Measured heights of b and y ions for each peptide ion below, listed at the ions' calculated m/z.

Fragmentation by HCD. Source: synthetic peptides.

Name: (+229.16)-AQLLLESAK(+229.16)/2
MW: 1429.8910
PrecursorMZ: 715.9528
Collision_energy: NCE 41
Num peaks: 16
301.207 56 b1
376.276 45 y1
429.266 100 b2
447.313 20 y2
534.345 35 y3
542.350 72 b3
655.434 65 b4
663.387 25 y4
768.518 24 b5
776.472 23 y5
889.556 13 y6
897.561 18 b6
984.593 8 b7
1002.640 8 y7
1055.630 3 b8
1130.698 4 y8

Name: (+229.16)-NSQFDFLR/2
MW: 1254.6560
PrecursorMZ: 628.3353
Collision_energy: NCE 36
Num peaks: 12
175.119 71 y1
288.203 6 y2
344.213 20 b1
431.245 13 b2
435.271 82 y3
550.298 4 y4
559.304 32 b3
697.367 4 y5
706.372 9 b4
821.399 100 b5
912.457 12 y7
968.468 27 b6

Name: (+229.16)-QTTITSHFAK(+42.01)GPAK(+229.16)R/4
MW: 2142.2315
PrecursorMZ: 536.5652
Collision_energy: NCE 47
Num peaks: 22
120.081 19 F immonium
175.119 34 y1
358.229 56 b1
379.248 9 y5²⁺
428.258 9 y9³⁺
459.276 54 b2
464.301 21 y6²⁺
499.819 48 y7²⁺
560.324 100 b3
562.328 10 y13³⁺
573.353 75 y8²⁺
641.883 10 y9²⁺
673.408 28 b4
685.399 9 y10²⁺
700.467 8 y4
735.923 9 y11²⁺
757.488 21 y5
774.456 19 b5
861.488 18 b6
927.594 10 y6
998.631 16 y7
1145.699 7 y8

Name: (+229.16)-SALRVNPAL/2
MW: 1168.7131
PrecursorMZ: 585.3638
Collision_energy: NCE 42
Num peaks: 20
132.102 9 y1
203.139 20 y2
300.192 96 y3
317.202 45 b1
329.216 95 b4²⁺
378.750 11 b5²⁺
388.239 100 b2
391.748 4 y7²⁺
414.235 11 y4
427.266 21 y8²⁺
435.772 62 b6²⁺
484.298 39 b7²⁺
501.323 82 b3
519.817 27 b8²⁺
657.424 9 b4
669.404 9 y6
756.493 9 b5
782.488 9 y7
853.525 98 y8
870.536 11 b6

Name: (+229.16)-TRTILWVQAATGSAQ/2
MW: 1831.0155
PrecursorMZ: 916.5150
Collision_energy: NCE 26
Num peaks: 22
147.076 40 y1
218.114 28 y2
305.146 10 y3
362.167 26 y4
463.215 45 y5
534.252 29 y6
605.289 17 y7
614.374 44 b8²⁺
649.893 29 b9²⁺
685.411 46 b10²⁺
701.451 14 b4
733.348 26 y8
735.935 54 b11²⁺
764.446 47 b12²⁺
807.962 79 b13²⁺
814.535 28 b5
843.480 100 b14²⁺
1000.614 28 b6
1099.682 26 b7
1227.741 12 b8
1298.778 12 b9
1369.815 17 b10

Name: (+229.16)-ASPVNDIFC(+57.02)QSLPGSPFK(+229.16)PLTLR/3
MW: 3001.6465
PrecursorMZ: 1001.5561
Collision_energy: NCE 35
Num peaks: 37
175.119 10 y1
288.203 2 y2
301.207 12 b1
388.239 18 b2
389.251 5 y3
478.826 2 y6²⁺
485.292 1 b3
584.361 21 b4
599.388 21 y5
600.887 8 y8²⁺
644.403 2 y9²⁺
698.403 9 b5
721.440 45 y11²⁺
777.982 6 y12²⁺
813.430 76 b6
821.498 2 y13²⁺
885.527 1 y14²⁺
926.514 51 b7
956.645 4 y6
965.543 2 y15²⁺
1039.077 2 y16²⁺
1073.583 37 b8
1095.619 2 y17²⁺
1103.714 2 y7
1200.767 18 y8
1233.614 10 b9
1308.214 2 y21²⁺
1344.820 9 y10
1361.672 4 b10
1414.775 3 b22²⁺
1441.873 100 y11
1448.704 8 b11
1554.957 7 y12
1561.788 6 b12
1641.989 10 y13
1770.047 4 y14
1930.078 3 y15

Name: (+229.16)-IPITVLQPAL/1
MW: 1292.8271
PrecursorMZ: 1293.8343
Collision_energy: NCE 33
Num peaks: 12
203.139 4 y2
300.192 12 y3
343.254 100 b1
428.250 4 y4
440.307 7 b2
553.391 25 b3
654.439 50 b4
753.507 63 b5
866.591 71 b6
951.587 4 y9
994.650 78 b7
1162.740 3 b9